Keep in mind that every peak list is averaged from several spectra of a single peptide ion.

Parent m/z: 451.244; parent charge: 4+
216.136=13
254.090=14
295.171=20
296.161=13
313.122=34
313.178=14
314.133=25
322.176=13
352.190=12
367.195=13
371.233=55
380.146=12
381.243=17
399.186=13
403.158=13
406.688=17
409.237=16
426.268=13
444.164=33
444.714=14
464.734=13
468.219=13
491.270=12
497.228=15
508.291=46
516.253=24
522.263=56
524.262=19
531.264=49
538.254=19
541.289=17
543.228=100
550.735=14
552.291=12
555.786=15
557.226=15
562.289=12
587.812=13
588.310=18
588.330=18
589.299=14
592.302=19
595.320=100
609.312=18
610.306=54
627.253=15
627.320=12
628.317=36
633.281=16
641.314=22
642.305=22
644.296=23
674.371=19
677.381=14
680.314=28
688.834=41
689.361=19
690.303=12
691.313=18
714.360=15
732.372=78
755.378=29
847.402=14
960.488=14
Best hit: QALIDSITLDHSHPVR - near certain
Modifications: none; Chemical formula: C78H128N24O25; Monoisotopic mass: 1800.9482 Da; Explained intensity: 49%; Bonds covered: 11 of 15; Residues the ladder does not order: Q1-L3, P14-R16
Peaks accounted for: b3-H2O = 295.171 | b3-NH3 = 296.161 | b3 = 313.178 | y3 = 371.233 | b4-NH3 = 409.237 | b4 = 426.268 | y4-NH3 = 491.270 | y4 = 508.291 | y9-H2O++ = 522.263 | b5-NH3 = 524.262 | y9++ = 531.264 | b5 = 541.289 | y10++ = 587.812 | y10++ isotope = 588.310 | y5 = 595.320 | b6-H2O = 610.306 | b6 = 628.317 | y12-NH3++ = 680.314 | y12++ = 688.834 | y6-H2O = 714.360 | y6 = 732.372 | y7 = 847.402 | y8 = 960.488

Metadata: Species of origin: Zea mays. Fragmentation used: CID.